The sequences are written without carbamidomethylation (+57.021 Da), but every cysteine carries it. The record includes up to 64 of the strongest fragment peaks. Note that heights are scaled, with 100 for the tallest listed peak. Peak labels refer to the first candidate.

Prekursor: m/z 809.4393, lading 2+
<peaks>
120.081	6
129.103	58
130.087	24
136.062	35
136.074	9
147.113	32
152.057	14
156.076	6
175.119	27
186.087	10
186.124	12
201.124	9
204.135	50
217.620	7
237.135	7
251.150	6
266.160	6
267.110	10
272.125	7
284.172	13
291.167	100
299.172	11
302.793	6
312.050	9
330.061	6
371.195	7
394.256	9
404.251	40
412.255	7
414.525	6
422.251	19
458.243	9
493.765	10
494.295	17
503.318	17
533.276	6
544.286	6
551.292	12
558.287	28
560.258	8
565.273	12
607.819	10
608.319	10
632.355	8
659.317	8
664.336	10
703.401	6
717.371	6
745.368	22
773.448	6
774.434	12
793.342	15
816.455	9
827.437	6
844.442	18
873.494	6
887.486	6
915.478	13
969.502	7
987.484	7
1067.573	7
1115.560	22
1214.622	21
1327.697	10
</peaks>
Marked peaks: y3 = 291.167; y1-H2O = 129.103; y2 = 204.135; y4 = 404.251; y1 = 147.113; b11++ = 558.287; y1-NH3 = 130.087; b7 = 745.368; b11 = 1115.560; b12 = 1214.622; b4 = 422.251; b8 = 844.442; y5 = 503.318; b9 = 915.478; b5 = 551.292; y8 = 774.434; b2 = 186.124; b6 = 608.319; b13 = 1327.697; internal-HE = 267.110; b12++ = 607.819; b10++ = 493.765; internal-IS = 201.124; a4 = 394.256; b9++ = 458.243; y6 = 632.355; y11 = 1067.573; internal-VAAE = 371.195; b10-NH3 = 969.502; internal-AAE = 272.125; internal-VH = 237.135; b5-H2O = 533.276; y9 = 873.494; y7 = 703.401; a9 = 887.486
Leading candidate: KGVHEGHVAAEVISGK 0.99
Modified residues: none | Formula: C70H116N22O22 | Calculated mass: 1616.8635 Da | Precursor mass error: +0.4 ppm | Intensity explained: 69% | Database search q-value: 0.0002 | Specificity: one end was not made by the enzyme | Order not fixed by the main ion series: K1-G2, V3-H4

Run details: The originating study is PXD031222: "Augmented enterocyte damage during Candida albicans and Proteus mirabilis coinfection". Organisms in this study: Candida albicans and Proteus mirabilis HI4320. Recorded for this sample: strain: HI4320; medium: KBM cell culture medium; treatment: none (unconditioned medium); time: 5 h. Protease used: trypsin. Which instrument? Q Exactive HF.